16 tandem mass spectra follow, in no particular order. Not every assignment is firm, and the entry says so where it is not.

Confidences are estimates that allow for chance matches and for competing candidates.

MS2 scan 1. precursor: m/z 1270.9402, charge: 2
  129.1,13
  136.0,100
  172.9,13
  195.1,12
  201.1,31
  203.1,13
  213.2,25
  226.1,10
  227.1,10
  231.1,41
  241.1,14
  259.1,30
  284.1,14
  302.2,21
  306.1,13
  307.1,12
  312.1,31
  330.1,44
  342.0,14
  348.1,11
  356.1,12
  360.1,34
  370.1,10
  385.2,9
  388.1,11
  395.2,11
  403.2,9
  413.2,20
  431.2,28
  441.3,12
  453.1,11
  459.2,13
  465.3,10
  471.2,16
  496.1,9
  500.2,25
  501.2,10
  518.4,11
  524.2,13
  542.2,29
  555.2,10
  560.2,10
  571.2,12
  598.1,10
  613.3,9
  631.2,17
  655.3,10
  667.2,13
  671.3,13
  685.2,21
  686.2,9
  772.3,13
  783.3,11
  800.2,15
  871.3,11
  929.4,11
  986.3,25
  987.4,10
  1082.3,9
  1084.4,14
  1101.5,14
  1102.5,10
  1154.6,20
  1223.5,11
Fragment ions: no ion series assigned
Proposed sequence: no peptide assigned
Observed mass: 2539.866 Da

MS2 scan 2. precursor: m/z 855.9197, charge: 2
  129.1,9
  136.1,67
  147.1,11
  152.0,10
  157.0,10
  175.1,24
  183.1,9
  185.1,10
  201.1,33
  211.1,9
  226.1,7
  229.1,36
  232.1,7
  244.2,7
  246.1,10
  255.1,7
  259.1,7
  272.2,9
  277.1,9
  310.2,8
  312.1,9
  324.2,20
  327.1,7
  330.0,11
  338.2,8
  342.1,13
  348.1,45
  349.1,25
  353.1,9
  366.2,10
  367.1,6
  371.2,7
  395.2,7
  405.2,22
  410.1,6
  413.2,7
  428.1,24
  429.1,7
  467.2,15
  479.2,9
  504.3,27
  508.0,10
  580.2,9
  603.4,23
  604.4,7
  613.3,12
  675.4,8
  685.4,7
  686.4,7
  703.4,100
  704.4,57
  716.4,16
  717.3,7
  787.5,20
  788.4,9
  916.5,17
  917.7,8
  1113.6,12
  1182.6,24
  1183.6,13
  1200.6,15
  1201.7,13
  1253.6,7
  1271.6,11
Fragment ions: 229.1 is b2 | 201.1 is a2 | 504.3 is y4 | 175.1 is y1 | 603.4 is y5 | 405.2 is y3 | 324.2 is b3-H2O | 787.5 is y7 | 916.5 is y8 | 716.4 is y6 | 1200.6 is y11-H3PO4 | 342.1 is b3 | 1201.7 is y11-H3PO4 M+1 | 1113.6 is y10-H3PO4 | 1271.6 is y12-H3PO4 | 211.1 is b2-H2O | 788.4 is y7 M+1 | 685.4 is y12^2+ | 413.2 is b4 | 604.4 is y5 M+1 | 395.2 is b4-H2O | 717.3 is y6 M+1
Proposed sequence: EVLASS(+79.97)QEALVVTER - leaning; or EVLAS(+79.97)SQEALVVTER - doubtful
Taxon: Mus musculus
Observed mass: 1709.825 Da

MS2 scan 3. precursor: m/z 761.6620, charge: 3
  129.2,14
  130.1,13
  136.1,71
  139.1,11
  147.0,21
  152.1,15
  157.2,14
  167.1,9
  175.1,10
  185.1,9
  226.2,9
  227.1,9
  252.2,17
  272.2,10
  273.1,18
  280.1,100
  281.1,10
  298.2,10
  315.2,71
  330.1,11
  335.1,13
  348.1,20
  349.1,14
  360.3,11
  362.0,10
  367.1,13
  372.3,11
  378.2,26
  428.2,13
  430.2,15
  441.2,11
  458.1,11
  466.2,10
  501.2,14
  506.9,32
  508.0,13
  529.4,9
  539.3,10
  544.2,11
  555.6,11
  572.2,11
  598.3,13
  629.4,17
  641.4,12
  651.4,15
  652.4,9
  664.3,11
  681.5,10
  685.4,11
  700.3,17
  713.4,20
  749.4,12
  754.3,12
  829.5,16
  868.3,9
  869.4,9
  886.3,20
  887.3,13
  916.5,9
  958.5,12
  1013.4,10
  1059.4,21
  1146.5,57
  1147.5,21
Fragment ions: 506.9 is y9-H3PO4^2+ | 147.0 is y1 | 886.3 is b9 | 651.4 is y6-H3PO4 | 887.3 is b9 M+1 | 598.3 is b6 | 749.4 is y6 | 754.3 is b8-H2O | 685.4 is b7 | 372.3 is y3 | 544.2 is b11^2+ | 441.2 is y4-H3PO4 | 539.3 is y4 | 466.2 is b5-H2O | 1013.4 is y8 | 298.2 is a3 | 869.4 is b9-NH3 | 868.3 is b9-H2O | 916.5 is y7
Proposed sequence: HSTASNSSNLSSPPS(+79.97)PIS(+79.97)PQK - fairly confident
Calculated monoisotopic mass: 2281.9617 Da
Taxon: Mus musculus
Observed mass: 2281.964 Da

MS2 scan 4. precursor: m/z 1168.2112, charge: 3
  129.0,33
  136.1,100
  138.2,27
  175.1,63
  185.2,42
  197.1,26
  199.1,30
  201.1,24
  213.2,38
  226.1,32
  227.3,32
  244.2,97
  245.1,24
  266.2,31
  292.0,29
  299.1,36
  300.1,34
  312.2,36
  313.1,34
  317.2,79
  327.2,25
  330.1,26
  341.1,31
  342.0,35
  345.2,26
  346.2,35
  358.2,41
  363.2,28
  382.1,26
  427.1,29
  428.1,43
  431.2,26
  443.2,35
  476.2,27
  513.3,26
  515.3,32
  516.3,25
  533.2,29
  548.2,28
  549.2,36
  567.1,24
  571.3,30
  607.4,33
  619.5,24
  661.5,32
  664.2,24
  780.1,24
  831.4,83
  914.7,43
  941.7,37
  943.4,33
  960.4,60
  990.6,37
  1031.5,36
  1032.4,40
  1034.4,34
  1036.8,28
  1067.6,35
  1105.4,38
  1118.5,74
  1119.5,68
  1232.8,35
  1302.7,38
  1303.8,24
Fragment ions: no ion series assigned
Proposed sequence: no confident match
Observed mass: 3501.612 Da

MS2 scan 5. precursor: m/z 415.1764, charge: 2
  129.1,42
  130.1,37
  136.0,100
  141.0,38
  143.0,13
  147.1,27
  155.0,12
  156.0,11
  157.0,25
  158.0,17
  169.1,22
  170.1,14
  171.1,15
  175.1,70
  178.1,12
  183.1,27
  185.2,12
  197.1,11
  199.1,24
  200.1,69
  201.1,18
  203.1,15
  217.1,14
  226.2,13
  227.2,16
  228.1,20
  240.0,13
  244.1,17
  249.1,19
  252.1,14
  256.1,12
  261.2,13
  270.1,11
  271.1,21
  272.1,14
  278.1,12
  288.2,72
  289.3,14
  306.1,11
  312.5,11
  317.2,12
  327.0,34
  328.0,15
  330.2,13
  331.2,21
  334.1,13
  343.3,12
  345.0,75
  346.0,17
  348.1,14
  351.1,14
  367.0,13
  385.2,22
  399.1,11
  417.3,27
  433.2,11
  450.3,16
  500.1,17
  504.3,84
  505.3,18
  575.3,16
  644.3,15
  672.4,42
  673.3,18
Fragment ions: 504.3 is y4 | 288.2 is y2 | 175.1 is y1 | 417.3 is y3 | 228.1 is b3-H3PO4 | 505.3 is y4 M+1 | 575.3 is y5 | 227.2 is a2 | 644.3 is y6-H3PO4
Proposed sequence: SS(+79.97)ASELR - tentative; or S(+79.97)SASELR - tentative
Taxon: Mus musculus
Observed mass: 828.338 Da

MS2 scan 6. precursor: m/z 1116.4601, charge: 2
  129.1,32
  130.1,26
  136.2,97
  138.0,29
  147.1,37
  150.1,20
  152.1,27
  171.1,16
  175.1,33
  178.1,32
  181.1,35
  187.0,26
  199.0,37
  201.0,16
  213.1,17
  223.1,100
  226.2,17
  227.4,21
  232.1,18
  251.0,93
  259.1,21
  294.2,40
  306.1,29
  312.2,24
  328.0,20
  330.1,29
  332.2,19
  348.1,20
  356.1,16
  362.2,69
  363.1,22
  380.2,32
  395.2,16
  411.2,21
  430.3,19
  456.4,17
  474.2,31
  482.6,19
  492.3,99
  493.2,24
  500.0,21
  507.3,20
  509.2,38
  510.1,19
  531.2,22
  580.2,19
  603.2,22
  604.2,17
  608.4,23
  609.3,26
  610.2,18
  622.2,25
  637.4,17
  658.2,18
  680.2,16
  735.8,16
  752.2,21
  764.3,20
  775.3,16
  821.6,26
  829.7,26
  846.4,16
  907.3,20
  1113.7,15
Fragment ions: 223.1 is a2 | 492.3 is y4 | 136.2 is imm. Y | 251.0 is b2 | 362.2 is b3-H2O | 294.2 is y2 | 509.2 is b4 | 147.1 is y1 | 129.1 is y1-H2O | 380.2 is b3 | 821.6 is y8 or b15-H3PO4^2+ | 493.2 is y4 M+1 | 608.4 is b5 | 603.2 is y5-NH3 | 363.1 is b3-H2O M+1 | 764.3 is y7 | 580.2 is a5 | 395.2 is y3 | 1113.7 is y10
Proposed sequence: HLEEVNS(+79.97)DDEYGGSQPTFK - fairly confident
Calculated monoisotopic mass: 2230.9056 Da
Taxon: Mus musculus
Observed mass: 2230.906 Da

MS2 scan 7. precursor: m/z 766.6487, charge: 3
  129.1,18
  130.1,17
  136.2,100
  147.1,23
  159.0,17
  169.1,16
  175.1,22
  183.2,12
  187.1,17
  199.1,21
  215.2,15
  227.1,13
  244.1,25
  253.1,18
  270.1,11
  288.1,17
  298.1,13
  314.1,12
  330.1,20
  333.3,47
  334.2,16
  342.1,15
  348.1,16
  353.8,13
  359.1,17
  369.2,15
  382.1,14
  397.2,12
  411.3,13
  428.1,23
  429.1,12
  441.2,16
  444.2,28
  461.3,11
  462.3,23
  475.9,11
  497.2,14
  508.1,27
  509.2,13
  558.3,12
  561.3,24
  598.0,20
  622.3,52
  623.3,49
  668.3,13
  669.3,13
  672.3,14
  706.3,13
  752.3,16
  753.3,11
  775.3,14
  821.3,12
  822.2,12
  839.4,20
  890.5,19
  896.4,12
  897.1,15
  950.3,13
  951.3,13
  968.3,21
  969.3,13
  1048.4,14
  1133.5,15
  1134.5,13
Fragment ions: 333.3 is y2 | 444.2 is y3-H2O | 561.3 is y4 | 147.1 is y1 | 462.3 is y3 | 839.4 is b8-H3PO4 | 890.5 is y7 | 129.1 is y1-H2O | 159.0 is imm. W | 752.3 is b7-H2O | 1133.5 is y9 | 497.2 is b4 | 775.3 is y6 | 1048.4 is b9-H2O | 1134.5 is y9 M+1
Proposed sequence: LMHDASDS(+79.97)EVDQDDVVEWK - leaning; or LMHDAS(+79.97)DSEVDQDDVVEWK - doubtful
Taxon: Mus musculus
Observed mass: 2296.924 Da

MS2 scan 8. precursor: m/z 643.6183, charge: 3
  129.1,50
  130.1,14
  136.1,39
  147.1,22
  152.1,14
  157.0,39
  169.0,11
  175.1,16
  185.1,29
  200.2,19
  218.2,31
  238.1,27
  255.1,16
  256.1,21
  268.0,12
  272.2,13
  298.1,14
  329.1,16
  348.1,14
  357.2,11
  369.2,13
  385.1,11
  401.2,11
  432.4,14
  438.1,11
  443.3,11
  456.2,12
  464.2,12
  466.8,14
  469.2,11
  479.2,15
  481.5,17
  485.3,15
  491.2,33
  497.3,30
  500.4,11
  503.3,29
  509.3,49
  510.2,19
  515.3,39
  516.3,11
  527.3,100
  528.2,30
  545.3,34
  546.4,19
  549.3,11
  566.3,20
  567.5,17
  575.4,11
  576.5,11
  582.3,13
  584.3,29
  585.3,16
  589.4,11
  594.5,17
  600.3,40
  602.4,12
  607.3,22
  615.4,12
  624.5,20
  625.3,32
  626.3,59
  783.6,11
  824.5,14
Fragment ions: 129.1 is y1-H2O | 157.0 is a2 | 515.3 is y5 | 218.2 is y2 | 185.1 is b2 | 584.3 is b6 or y6-H3PO4 | 238.1 is b3-H2O | 147.1 is y1 | 256.1 is b3 | 566.3 is b6-H2O | 624.5 is b12^2+ or y12-H3PO4^2+ | 200.2 is y2-H2O | 456.2 is b5 | 438.1 is b5-H2O | 385.1 is b4 | 401.2 is y4-NH3 | 516.3 is y5 M+1 | 575.4 is b12-H3PO4^2+
Proposed sequence: SPAEAKS(+79.97)PAEAKS(+79.97)PAEAK - fairly confident; or S(+79.97)PAEAKS(+79.97)PAEAKSPAEAK - doubtful
Calculated monoisotopic mass: 1927.8330 Da
Taxon: Mus musculus
Observed mass: 1927.833 Da

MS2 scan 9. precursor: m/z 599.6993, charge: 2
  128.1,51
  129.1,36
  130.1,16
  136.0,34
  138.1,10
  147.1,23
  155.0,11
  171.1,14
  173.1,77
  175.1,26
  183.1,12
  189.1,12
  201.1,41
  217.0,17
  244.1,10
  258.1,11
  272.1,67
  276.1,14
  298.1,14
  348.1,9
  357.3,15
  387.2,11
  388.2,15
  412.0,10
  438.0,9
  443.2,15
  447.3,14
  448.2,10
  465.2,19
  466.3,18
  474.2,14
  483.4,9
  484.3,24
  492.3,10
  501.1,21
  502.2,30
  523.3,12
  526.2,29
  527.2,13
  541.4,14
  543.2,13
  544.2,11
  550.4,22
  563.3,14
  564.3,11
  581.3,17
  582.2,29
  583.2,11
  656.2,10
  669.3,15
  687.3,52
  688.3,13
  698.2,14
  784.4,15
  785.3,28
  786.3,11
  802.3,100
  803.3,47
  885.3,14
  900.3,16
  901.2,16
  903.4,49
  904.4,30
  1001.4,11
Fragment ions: 173.1 is a2 | 201.1 is b2 | 785.3 is y7-H3PO4 | 147.1 is y1 | 550.4 is y9^2+ | 465.2 is b4-H2O | 900.3 is y8-H3PO4 | 388.2 is y3-NH3 | 298.1 is b3-H2O | 474.2 is y4-H2O | 276.1 is y2 | 183.1 is b2-H2O | 258.1 is y2-H2O | 1001.4 is y9-H3PO4 | 786.3 is y7-H3PO4 M+1 | 387.2 is y3-H2O | 492.3 is y4
Proposed sequence: VTDS(+79.97)GS(+79.97)SEEK - doubtful; or VTDSGS(+79.97)S(+79.97)EEK - doubtful; or VTDS(+79.97)GSS(+79.97)EEK - doubtful; or VT(+79.97)DSGS(+79.97)SEEK - doubtful
Taxon: Mus musculus
Observed mass: 1197.384 Da

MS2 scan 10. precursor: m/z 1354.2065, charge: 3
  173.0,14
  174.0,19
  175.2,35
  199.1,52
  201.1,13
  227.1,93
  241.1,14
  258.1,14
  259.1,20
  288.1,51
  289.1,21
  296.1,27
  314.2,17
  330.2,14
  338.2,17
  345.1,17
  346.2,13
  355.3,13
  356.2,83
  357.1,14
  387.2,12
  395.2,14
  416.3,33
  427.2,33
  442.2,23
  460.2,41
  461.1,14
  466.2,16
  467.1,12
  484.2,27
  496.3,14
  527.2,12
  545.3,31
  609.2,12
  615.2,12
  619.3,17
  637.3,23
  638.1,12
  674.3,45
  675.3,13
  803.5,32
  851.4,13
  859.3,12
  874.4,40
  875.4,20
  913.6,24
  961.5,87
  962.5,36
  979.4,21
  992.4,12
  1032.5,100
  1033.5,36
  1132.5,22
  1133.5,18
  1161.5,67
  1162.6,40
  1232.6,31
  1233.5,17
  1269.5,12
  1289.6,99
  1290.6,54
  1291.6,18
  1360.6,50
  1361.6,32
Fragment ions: no ion series assigned
Proposed sequence: no reliable match
Observed mass: 4059.598 Da

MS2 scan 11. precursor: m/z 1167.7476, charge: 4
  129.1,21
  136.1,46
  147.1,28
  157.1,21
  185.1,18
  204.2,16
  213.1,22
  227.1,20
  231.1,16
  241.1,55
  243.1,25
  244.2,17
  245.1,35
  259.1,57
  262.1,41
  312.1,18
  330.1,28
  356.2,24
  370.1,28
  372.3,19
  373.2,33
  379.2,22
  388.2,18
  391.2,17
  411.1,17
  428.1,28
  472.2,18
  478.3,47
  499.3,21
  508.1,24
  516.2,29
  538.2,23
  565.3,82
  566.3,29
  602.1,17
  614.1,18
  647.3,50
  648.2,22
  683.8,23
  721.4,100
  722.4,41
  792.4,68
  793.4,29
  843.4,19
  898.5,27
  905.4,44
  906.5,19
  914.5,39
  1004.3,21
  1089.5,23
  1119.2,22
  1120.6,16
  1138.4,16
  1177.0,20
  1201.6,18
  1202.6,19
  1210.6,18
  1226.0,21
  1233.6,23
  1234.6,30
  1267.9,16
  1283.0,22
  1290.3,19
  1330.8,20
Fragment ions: 721.4 is y7 | 565.3 is y5 | 792.4 is y8 | 647.3 is b5 | 478.3 is y4 | 905.4 is y9 | 722.4 is y7 M+1 | 262.1 is y2 | 914.5 is b8 | 245.1 is y2-NH3 | 516.2 is b4 | 566.3 is y5 M+1 | 793.4 is y8 M+1 | 147.1 is y1 | 1089.5 is b19^2+ | 1283.0 is b22^2+ | 379.2 is b3 | 648.2 is b5 M+1 | 499.3 is b4-NH3 | 129.1 is y1-H2O | 906.5 is y9 M+1 | 843.4 is b7 | 1201.6 is b11 | 391.2 is y3
Proposed sequence: HQLHMPVATADES(+79.97)PTS(+79.97)EGEEEELLLEEEEEDVLAGVSSEDK - tentative; or HQLHMPVATADES(+79.97)PT(+79.97)SEGEEEELLLEEEEEDVLAGVSSEDK - doubtful; or HQLHMPVATADESPT(+79.97)S(+79.97)EGEEEELLLEEEEEDVLAGVSSEDK - doubtful; or HQLHMPVAT(+79.97)ADES(+79.97)PTSEGEEEELLLEEEEEDVLAGVSSEDK - doubtful
Taxon: Mus musculus
Observed mass: 4666.961 Da

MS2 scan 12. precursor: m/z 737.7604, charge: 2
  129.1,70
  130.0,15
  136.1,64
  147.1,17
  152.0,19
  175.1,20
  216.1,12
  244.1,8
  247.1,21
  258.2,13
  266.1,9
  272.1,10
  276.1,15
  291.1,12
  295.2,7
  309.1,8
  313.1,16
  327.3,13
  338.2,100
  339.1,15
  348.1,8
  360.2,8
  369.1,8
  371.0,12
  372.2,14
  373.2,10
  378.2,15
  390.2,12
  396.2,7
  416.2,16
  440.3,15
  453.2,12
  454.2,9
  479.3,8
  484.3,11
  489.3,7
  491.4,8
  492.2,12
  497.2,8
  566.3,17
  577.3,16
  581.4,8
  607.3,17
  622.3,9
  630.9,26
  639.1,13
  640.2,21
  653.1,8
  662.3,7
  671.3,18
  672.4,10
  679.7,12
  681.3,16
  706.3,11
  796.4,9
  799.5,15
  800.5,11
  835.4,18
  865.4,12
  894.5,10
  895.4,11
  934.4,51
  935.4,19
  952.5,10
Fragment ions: 338.2 is y2 | 136.1 is imm. Y | 175.1 is y1 | 566.3 is y4 | 681.3 is y5 | 327.3 is b3-H3PO4 | 453.2 is y3 | 865.4 is y7-H3PO4 | 484.3 is a4 | 952.5 is y8-H3PO4 | 796.4 is y6 | 581.4 is b5-H3PO4 | 662.3 is b5-NH3
Proposed sequence: ES(+79.97)KSS(+79.97)DDIDYR - tentative; or ES(+79.97)KS(+79.97)SDDIDYR - doubtful; or ESKS(+79.97)S(+79.97)DDIDYR - doubtful
Taxon: Mus musculus
Observed mass: 1473.506 Da

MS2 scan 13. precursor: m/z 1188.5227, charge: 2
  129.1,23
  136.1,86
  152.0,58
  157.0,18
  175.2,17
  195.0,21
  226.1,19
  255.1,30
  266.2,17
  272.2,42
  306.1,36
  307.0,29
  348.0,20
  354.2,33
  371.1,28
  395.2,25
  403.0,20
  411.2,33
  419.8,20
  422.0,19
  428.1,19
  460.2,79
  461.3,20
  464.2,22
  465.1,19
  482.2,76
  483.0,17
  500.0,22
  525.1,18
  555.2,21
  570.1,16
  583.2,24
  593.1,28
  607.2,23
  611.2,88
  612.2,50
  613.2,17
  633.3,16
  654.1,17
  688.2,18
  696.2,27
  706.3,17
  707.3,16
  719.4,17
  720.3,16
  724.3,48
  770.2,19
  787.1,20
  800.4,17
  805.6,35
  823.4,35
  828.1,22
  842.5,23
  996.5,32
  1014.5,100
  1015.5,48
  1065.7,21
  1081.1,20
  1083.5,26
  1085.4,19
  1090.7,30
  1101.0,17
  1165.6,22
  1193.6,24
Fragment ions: no ion series assigned
Proposed sequence: no reliable match
Observed mass: 2375.031 Da

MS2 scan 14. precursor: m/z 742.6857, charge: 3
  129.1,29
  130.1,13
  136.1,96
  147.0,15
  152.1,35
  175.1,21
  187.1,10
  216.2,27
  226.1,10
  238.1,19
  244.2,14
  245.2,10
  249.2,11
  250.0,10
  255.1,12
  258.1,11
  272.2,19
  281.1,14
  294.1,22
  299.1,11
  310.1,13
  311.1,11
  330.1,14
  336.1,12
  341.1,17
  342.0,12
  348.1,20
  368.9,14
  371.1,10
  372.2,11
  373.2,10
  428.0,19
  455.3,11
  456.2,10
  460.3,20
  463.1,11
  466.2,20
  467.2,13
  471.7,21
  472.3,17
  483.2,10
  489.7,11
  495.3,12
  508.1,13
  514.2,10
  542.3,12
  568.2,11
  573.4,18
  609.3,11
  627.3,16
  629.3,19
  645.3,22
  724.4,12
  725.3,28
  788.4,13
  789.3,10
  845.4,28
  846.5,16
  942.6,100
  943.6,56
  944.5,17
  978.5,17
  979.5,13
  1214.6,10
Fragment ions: 942.6 is y9 | 943.6 is y9 M+1 | 845.4 is y8 | 216.2 is b2 | 175.1 is y1 | 460.3 is y4 | 272.2 is y2 | 573.4 is y5 | 846.5 is y8 M+1 | 788.4 is y7 | 373.2 is y3 | 1214.6 is y12
Proposed sequence: SKS(+79.97)PASTSSVNGTPGSQLSTPR - leaning; or SKSPASTS(+79.97)SVNGTPGSQLSTPR - doubtful; or SKSPAS(+79.97)TSSVNGTPGSQLSTPR - doubtful
Observed mass: 2225.035 Da

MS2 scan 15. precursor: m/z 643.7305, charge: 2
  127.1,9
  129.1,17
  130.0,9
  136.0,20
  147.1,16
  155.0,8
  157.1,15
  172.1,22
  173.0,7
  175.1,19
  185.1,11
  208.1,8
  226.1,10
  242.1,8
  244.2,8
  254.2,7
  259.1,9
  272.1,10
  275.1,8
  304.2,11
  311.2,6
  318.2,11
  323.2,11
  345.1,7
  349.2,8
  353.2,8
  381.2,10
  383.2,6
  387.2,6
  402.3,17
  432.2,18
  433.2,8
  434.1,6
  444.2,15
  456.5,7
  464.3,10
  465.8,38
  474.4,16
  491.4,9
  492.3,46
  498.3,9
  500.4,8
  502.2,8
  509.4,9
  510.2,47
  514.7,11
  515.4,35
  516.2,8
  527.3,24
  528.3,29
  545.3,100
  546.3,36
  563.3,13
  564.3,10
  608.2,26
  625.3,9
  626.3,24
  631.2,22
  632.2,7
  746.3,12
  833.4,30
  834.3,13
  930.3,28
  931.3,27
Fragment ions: 465.8 is y8-H3PO4^2+ | 833.4 is y7-H3PO4 | 930.3 is y8-H3PO4 | 631.2 is y5-H3PO4 | 172.1 is b2 | 175.1 is y1 | 157.1 is y1-H2O | 834.3 is y7-H3PO4 M+1 | 746.3 is y6-H3PO4 | 304.2 is y2 | 514.7 is y8^2+ | 259.1 is b3 | 509.4 is y9-H3PO4^2+ | 502.2 is y4-H3PO4 | 242.1 is b3-NH3 | 155.0 is b2-NH3 | 632.2 is y5-H3PO4 M+1
Proposed sequence: GNSPSDES(+79.97)EER - fairly confident
Calculated monoisotopic mass: 1285.4460 Da
Taxon: Mus musculus
Observed mass: 1285.446 Da

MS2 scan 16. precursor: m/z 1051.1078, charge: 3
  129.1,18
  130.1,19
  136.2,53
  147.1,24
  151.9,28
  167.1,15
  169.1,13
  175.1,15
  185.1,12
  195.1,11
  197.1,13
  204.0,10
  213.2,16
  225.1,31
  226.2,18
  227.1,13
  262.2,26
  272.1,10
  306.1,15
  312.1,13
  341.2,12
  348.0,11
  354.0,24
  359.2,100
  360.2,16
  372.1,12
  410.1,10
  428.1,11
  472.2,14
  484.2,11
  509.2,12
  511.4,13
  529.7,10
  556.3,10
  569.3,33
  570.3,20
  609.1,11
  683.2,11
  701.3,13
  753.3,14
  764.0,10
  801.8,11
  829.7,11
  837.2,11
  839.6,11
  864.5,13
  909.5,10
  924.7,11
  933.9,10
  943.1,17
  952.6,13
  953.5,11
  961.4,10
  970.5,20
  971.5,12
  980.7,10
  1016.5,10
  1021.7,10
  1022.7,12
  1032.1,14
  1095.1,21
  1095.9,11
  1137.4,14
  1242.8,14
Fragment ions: no ion series assigned
Proposed sequence: unknown
Observed mass: 3150.302 Da

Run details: Sample: Mus musculus. MS/MS acquired on Orbitrap Fusion Lumos. Fragment tolerance: 0.5 m/z.